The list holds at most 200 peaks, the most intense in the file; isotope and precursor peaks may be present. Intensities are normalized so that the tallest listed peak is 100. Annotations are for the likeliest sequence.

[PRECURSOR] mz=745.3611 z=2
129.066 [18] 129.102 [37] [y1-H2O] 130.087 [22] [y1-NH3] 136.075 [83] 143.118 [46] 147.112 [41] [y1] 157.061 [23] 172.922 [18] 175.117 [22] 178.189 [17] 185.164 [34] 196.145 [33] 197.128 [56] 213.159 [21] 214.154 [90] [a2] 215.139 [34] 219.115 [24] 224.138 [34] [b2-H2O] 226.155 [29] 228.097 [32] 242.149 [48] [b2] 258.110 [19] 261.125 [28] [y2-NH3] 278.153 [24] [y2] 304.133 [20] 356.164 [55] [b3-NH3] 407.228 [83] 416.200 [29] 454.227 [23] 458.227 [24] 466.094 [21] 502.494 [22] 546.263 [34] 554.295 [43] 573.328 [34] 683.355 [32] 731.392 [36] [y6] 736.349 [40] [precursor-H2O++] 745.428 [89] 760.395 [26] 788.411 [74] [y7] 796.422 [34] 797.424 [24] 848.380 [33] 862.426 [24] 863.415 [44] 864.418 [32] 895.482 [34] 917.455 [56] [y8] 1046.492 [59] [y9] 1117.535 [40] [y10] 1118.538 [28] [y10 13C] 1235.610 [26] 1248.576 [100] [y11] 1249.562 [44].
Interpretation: QLMAEEGPWGLMK
ID confidence: secure
Formula: C66H104N16O19S2 | Error: -1.9 ppm | Share of listed intensity explained: 39% | Bonds covered: 8 of 12 | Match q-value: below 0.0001 | Protein match: Solute carrier family 25 member 44 (SLC25A44, Q96H78) | Position in protein: 264-276 | Protein's organism: Homo sapiens | Residues the ladder does not order: Q1-L2, P8-L11

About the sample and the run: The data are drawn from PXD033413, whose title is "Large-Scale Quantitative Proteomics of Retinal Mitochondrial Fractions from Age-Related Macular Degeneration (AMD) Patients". The biological material was derived from Homo sapiens. The sample: material: retinal pigment epithelium, organelle-enriched fraction; clinical group: early AMD (Minnesota Grading System stage 2). The proteins were cleaved with trypsin. The mass spectrometer used for acquisition was Orbitrap Fusion Lumos.